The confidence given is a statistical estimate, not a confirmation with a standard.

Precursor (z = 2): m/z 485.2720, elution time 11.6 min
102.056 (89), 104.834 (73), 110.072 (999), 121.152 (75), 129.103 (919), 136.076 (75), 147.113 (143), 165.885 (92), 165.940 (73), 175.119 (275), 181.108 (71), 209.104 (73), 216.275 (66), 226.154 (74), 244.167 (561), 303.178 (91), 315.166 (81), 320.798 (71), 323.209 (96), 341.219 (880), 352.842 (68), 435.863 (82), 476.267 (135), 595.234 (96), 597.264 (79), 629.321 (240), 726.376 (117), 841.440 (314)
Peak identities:
102.056: immonium E
129.103: y1-H2O+
147.113: y1+
226.154: y2-H2O+
244.167: y2+
315.166: b3+
323.209: y3-H2O+
341.219: y3+
476.267: parent-H2O++
629.321: b6+
726.376: b7+
841.440: y8+
Candidate: KGEDAKPPK
Assignment confidence: 99%
Molecular formula: C42H72N12O14
Precursor error: +0.4 ppm
Share of listed intensity explained: 61%
Cleavages seen: 5 of 8
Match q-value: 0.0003
Protein: Class I SAM-dependent methyltransferase (PV946_04235, A0AAP3YC47)
Location: 289-297

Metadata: Organism: Bacillus amyloliquefaciens. Culture supernatant proteins precipitated with ammonium sulfate, FASP digestion with trypsin, C18 desalting; nanoLC-MS/MS on C18 (60 min gradient) with Q Exactive, positive mode, data-dependent top10 HCD. The sample: strain: Ba168 (CGMCC 6462); material: culture supernatant proteins; medium: inorganic nitrogen medium (glucose, ammonium sulfate); time: 72 h; extract: ammonium sulfate precipitate, tryptic digest. The proteins underwent trypsin digestion. The instrument in this experiment was Q Exactive.